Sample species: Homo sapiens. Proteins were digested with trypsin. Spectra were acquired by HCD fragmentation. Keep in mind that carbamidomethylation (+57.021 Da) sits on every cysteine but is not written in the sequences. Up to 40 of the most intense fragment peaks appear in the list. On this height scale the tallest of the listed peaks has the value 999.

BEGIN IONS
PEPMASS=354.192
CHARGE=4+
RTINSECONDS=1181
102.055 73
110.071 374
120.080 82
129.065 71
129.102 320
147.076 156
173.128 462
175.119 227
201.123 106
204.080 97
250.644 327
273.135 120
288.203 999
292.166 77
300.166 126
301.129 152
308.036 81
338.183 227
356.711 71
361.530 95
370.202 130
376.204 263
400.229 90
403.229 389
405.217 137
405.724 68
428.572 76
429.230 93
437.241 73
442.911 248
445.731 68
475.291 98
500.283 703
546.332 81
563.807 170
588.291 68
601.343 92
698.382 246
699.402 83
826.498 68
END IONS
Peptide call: SSLHYKPTPDLR
Confidence in the match: 0.99
Modified residues: none | Taxon: Homo sapiens | Neutral mass: 1412.739 Da | Residues the ladder does not order: S2-L3, H4-K6, P7-T8
Fragment ions: 175.119 (y1) | 288.203 (y2) | 403.229 (y3) | 500.283 (y4) | 250.644 (y4(2+)) | 698.382 (y6) | 563.807 (y9(2+)) | 376.204 (y9(3+)) | 442.911 (y11(3+)) | 292.166 (y5-H2O(2+)) | 147.076 (a2) | 173.128 (int. SL-CO) | 201.123 (int. SL) | 273.135 (int. HY-CO) | 301.129 (int. HY) | 338.183 (int. SLH) | 110.071 (immonium H)